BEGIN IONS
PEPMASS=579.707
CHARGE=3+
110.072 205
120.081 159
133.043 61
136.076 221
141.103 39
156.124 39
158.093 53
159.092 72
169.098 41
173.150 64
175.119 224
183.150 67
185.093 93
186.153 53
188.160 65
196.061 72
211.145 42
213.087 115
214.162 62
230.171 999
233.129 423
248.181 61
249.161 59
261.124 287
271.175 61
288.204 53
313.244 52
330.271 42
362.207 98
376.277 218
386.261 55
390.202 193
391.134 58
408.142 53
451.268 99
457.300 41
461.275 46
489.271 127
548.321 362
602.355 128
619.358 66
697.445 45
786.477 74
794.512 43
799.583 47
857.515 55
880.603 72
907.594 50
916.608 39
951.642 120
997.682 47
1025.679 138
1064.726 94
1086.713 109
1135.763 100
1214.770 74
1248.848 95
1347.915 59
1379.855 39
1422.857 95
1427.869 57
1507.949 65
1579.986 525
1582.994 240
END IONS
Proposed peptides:
* [TMT6plex]-C[Carbamidomethyl]VLALAFK[TMT6plex]K[TMT6plex], probability 0.99
Mods: a TMT 6/10/11-plex tag on the N-terminus, carbamidomethylation on C1, a TMT 6/10/11-plex tag on K8 and a TMT 6/10/11-plex tag on K9 | Molecular formula: C73[13C]12H144N15[15N]3O17S | Calculated monoisotopic mass: 1736.0991 Da | Intensity explained: 35% | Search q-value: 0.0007 | From protein: Ribonuclease P protein subunit p38 (RPP38, P78345) | Residues: 176-184 | Protein's organism: Homo sapiens | Order taken from the database: F7-K8
What each peak is: 120.081 -> imm(F), 133.043 -> imm(C(cam)), 230.171 -> intact tag, 362.207 -> a1, 376.277 -> y1, 390.202 -> b1, 461.275 -> a2, 489.271 -> b2, 602.355 -> b3, 786.477 -> b5, 857.515 -> b6, 880.603 -> y3, 951.642 -> y4, 1064.726 -> y5, 1135.763 -> y6, 1248.848 -> y7, 1347.915 -> y8

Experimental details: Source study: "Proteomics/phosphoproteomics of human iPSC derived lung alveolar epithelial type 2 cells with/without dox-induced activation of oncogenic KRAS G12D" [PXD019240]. Organism of origin: Homo sapiens. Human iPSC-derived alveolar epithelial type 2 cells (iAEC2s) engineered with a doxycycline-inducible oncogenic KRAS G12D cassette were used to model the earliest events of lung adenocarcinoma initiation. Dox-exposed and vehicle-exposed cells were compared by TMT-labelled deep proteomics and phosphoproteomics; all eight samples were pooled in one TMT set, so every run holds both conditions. Conditions of this sample: strain: iPSC line with NKX2-1 GFP and SFTPC tdTomato reporters; material: iPSC-derived alveolar epithelial type 2 cells; genotype: doxycycline-inducible KRAS G12D in AAVS1; extract: whole proteome; tmt mix: doxycycline vs vehicle. The digest was prepared with trypsin. The peptides were measured on Q Exactive HF-X. Multiply charged fragments may be listed at their singly charged m/z, since the data were charge-deconvoluted.